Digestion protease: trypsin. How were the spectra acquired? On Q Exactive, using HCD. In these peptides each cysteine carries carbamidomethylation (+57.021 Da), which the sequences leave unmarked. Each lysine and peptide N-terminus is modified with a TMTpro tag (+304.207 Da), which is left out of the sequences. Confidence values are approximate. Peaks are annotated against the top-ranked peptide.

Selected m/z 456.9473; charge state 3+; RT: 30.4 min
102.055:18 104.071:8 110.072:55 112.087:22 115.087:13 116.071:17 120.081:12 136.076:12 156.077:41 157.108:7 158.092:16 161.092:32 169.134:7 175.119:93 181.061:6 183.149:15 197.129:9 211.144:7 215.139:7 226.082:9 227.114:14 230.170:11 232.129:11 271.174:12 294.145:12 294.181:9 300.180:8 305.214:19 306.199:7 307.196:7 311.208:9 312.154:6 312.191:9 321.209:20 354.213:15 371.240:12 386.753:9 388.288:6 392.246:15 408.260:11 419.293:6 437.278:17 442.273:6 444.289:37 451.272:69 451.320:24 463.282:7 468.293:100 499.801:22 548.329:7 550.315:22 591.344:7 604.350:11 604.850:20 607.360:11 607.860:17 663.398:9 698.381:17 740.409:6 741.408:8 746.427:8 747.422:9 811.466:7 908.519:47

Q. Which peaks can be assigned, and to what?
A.
  175.119 y1 +R
  371.240 y3 +PV
  468.293 y4 +P
  698.381 y6 +TE
  811.466 y7 +L
  908.519 y8 +P
  386.753 b4^2+
  451.272 b5^2+ +E
  499.801 b6^2+ +P
  548.329 b7^2+ +P
  157.108 y1-H2O
  158.092 y1-NH3
  354.213 y3-NH3
  271.174 b2-NH3^2+
  442.273 b5-H2O^2+
  294.181 internal PPV
  312.191 internal PLT
  102.055 immonium E
  112.087 immonium R-NH3
  305.214 tag ion

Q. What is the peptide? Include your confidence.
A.
1. RPLTEPPVR [99%]

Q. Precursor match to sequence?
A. Expected m/z 456.9476; deviation -0.7 ppm.

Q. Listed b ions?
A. b4, b5, b6 and b7.

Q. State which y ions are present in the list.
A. y1, y3, y4, y6, y7 and y8.